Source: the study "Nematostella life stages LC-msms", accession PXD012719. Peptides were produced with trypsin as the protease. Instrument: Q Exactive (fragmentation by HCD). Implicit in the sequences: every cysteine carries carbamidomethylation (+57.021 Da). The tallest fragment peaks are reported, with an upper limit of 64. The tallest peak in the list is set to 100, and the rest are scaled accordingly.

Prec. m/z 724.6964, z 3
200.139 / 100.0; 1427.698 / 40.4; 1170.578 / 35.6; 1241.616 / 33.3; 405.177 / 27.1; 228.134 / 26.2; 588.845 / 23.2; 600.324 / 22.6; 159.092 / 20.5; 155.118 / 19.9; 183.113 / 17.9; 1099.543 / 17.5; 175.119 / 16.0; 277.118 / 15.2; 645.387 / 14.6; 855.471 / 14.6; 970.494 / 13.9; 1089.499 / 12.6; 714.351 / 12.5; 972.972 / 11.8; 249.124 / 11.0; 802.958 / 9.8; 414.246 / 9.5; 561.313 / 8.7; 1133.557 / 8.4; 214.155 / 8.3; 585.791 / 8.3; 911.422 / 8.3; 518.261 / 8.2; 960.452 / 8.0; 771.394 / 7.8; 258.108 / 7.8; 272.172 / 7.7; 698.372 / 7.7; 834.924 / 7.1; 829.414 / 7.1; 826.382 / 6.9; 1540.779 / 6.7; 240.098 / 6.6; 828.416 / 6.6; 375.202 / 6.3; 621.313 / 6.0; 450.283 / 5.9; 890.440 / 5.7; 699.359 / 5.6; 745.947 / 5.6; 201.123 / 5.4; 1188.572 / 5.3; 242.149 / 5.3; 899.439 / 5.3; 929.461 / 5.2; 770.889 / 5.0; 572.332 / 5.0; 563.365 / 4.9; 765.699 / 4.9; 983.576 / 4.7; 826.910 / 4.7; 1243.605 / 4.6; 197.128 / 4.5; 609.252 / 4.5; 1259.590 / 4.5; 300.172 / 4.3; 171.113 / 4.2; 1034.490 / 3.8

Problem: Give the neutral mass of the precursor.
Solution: Result 2171.067 Da; calc: (m/z − 1.00728) × 3.

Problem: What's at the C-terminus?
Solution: R, that is, arginine.

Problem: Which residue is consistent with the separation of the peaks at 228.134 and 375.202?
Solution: The match is phenylalanine (F): gap 147.068, residue mass 147.068.

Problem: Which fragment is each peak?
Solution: {"175.119": "y1+", "450.283": "y3+", "563.365": "y4+", "855.471": "y6+", "970.494": "y7+", "1099.543": "y8+", "1170.578": "y9+", "585.791": "y9++", "1241.616": "y10+", "621.313": "y10++", "1427.698": "y11+", "714.351": "y11++", "1540.779": "y12+", "770.889": "y12++", "834.924": "y13++", "899.439": "y14++", "972.972": "y15++", "228.134": "b2+", "375.202": "b3+", "890.440": "y14-H2O++", "200.139": "a2+", "214.155": "QI-CO internal", "240.098": "EQ-H2O internal", "242.149": "QI internal", "249.124": "FE-CO internal", "258.108": "EQ internal", "277.118": "FE internal", "300.172": "IW internal", "405.177": "FEQ internal", "518.261": "IFEQ internal", "159.092": "Imm-W", "771.394": "y12++ M+1"}

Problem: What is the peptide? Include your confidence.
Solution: NIFEQIWAAEDYEIFKR
Estimated confidence: firm, 99%

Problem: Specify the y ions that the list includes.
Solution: y1, y3, y4, y6, y7, y8, y9, y10, y11, y12, y13, y14 and y15.

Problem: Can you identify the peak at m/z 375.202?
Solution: m/z: 375.202 | Ion: b3+ | Description: the first 3 residues (NIF), charge 1+